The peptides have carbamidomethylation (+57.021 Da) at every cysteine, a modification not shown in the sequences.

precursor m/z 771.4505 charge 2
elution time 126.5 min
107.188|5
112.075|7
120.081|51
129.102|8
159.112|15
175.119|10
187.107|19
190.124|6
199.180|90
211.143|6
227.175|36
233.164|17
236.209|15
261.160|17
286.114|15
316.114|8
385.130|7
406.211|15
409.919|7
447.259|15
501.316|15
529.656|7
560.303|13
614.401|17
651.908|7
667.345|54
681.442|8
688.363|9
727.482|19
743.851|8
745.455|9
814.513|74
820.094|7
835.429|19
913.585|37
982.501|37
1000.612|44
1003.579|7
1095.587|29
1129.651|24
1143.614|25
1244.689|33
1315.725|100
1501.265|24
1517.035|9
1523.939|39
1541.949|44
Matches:
- LIADESVSLLAAALR - 99%
PTMs: none; Chemical formula: C68H120N18O22; Calculated monoisotopic mass: 1540.8825 Da; Bonds covered: 10 of 14; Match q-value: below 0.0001; Protein match: Monofunctional C1-tetrahydrofolate synthase, mitochondrial (Mthfd1l, B2GUZ3); Residues: 311-325; Residues whose order the peaks leave open: A11-L14
Interpreted peaks:
m/z 175.119: y1
m/z 501.316: y5
m/z 614.401: y6
m/z 727.482: y7
m/z 814.513: y8
m/z 913.585: y9
m/z 1000.612: y10
m/z 1129.651: y11
m/z 1244.689: y12
m/z 1315.725: y13
m/z 227.175: b2
m/z 199.180: a2
m/z 316.114: ADE internal
Apparently also in the isolation window: SVFIIFFQGDQLK [z=2] - b2 187.107, b4 447.259, y5 560.303, y6 688.363, y7 835.429, y8 982.501, y9 1095.587

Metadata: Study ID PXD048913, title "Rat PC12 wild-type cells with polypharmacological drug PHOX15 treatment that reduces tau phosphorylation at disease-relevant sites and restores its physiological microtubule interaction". The sample under study is from Rattus norvegicus. Protease: trypsin. Instrument for these spectra: Q Exactive.